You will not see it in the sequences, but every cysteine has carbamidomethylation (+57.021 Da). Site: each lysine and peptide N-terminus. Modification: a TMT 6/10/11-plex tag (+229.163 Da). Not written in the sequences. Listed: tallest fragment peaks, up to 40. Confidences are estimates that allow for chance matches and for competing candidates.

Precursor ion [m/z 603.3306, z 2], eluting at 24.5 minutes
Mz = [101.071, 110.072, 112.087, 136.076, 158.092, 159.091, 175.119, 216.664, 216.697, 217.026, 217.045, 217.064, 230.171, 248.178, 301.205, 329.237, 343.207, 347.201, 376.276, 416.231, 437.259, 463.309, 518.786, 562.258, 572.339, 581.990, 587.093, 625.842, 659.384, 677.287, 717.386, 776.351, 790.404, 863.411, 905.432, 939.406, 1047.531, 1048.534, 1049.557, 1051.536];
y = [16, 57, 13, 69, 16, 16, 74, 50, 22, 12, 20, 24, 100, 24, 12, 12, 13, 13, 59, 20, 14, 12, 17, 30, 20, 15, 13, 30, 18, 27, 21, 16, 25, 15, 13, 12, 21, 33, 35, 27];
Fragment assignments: 175.119 [y1] | 790.404 [y6] | 905.432 [y7] | 301.205 [b1] | 416.231 [b2] | 717.386 [b5] | 158.092 [y1-NH3] | 101.071 [Q immonium] | 112.087 [R-NH3 immonium] | 159.091 [W immonium]
Rank 1: ADVTTWQR
Estimated probability: 95%
Formula: C50[13C]4H85N14[15N]O16
Share of listed intensity explained: 21%
Bond coverage: 4 of 7
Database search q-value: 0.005
Species: Rattus norvegicus
Precursor neutral mass: 1204.647 Da
Residues whose order the peaks leave open: V3-T5, W6-Q7

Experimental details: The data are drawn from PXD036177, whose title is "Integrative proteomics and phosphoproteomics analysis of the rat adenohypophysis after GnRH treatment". The origin of the sample is Rattus norvegicus. Recorded for this sample: material: adenohypophysis; multiplexed conditions: negative control and GnRH (gonadorelin) treated. Protease for the digest: trypsin. Tandem mass spectra were obtained on Q Exactive HF by means of HCD fragmentation.